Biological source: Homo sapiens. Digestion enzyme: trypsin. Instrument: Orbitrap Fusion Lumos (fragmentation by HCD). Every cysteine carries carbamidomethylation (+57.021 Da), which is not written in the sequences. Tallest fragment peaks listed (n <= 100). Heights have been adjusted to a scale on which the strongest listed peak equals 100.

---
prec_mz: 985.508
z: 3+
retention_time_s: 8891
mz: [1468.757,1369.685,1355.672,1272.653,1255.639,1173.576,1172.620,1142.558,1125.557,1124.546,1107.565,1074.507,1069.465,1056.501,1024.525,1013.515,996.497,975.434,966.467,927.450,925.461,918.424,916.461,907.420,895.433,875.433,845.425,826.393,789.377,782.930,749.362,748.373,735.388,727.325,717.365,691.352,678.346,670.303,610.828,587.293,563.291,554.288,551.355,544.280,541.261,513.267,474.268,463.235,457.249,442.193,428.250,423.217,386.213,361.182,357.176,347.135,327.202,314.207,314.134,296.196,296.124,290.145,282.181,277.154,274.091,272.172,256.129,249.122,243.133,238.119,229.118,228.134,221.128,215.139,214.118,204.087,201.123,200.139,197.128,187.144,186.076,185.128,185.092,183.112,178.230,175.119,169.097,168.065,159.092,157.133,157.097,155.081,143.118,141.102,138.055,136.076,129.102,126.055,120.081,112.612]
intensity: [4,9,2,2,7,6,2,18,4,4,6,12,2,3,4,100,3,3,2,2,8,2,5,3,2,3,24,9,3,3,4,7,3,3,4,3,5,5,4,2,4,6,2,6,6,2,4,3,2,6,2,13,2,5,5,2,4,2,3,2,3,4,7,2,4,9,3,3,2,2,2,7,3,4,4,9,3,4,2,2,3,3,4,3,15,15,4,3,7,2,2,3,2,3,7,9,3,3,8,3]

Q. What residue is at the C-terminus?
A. That is arginine (R).

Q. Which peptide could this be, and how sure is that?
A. FTPSEQVEGVVVTLVNLEPAPGFSANPR
Chance of being right: 99%

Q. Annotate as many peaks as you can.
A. y1 = 175.119, y2 = 272.172, y3 = 386.213, y4 = 457.249, y5 = 544.280, y6 = 691.352, y7 = 748.373, y8 = 845.425, y8^2 = 423.217, y9 = 916.461, y10 = 1013.515, y11 = 1142.558, y12 = 1255.639, y13 = 1369.685, y14 = 1468.757, b2 = 249.122, b7 = 789.377, b8 = 918.424, b9 = 975.434, b10 = 1074.507, b11 = 1173.576, b12 = 1272.653, y10-NH3 = 996.497, y11-H2O = 1124.546, b10-H2O = 1056.501, b13-H2O = 1355.672, a2 = 221.128, internal GV-CO = 129.102, internal PA-CO = 141.102, internal PG = 155.081, internal GV = 157.097, internal PA = 169.097, internal VT-H2O = 183.112, internal PS = 185.092, internal TL-CO = 187.144, internal TL-H2O = 197.128, internal QV-CO = 200.139, internal VT = 201.123, internal VN = 214.118, internal TL = 215.139, internal QV = 228.134, internal VE = 229.118, internal LE = 243.133, internal PSE-H2O = 296.124, internal VTL-H2O = 296.196, internal PSE = 314.134, internal VTL = 314.207, internal LVN = 327.202, internal EQV = 357.176, internal TLVN = 428.250, internal PSEQ = 442.193, internal PSEQV = 541.261, internal PSEQVE = 670.303, imm. F = 120.081, y11-H2O+i = 1125.557